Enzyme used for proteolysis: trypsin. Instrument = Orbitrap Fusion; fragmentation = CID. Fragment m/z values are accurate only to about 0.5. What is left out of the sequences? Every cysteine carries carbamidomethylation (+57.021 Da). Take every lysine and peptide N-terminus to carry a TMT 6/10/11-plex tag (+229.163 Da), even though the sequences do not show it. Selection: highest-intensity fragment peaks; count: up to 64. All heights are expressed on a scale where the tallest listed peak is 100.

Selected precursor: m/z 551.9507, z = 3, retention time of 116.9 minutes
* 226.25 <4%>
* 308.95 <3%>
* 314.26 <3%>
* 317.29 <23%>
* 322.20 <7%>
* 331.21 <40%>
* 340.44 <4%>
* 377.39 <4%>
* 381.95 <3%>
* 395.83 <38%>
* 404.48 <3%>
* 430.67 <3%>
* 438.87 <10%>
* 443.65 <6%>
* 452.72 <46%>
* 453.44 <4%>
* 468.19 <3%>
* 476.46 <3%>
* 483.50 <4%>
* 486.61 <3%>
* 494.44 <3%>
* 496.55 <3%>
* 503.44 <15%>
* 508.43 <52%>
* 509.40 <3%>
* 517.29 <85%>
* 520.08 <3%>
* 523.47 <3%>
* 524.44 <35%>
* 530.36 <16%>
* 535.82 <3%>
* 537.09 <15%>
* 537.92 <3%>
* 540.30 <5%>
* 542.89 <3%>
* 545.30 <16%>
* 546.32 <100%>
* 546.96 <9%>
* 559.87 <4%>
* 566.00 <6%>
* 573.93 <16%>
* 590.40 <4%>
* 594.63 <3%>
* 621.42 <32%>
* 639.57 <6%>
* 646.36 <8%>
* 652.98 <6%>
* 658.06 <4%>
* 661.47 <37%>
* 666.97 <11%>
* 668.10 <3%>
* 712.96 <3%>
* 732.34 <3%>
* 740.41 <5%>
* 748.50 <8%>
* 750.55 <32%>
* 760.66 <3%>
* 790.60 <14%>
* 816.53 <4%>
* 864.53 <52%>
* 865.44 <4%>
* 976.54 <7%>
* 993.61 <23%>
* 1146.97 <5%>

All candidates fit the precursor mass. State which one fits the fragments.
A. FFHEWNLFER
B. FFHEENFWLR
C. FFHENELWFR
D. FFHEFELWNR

Best fit: C

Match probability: 99%
Peaks accounted for: 331.21: b3^2 | 377.39: b1 | 395.83: b4^2 | 452.72: b5^2 | 508.43: y3 | 509.40: y3 isotope | 517.29: b6^2 | 524.44: b2 | 546.32: prec-H2O^3 | 566.00: y8^2 | 573.93: b7^2 | 621.42: y4 | 639.57: y9^2 | 661.47: b3 | 666.97: b8^2 | 740.41: b9^2 | 750.55: y5 | 790.60: b4 | 864.53: y6 | 865.44: y6 isotope | 976.54: y7-NH3 | 993.61: y7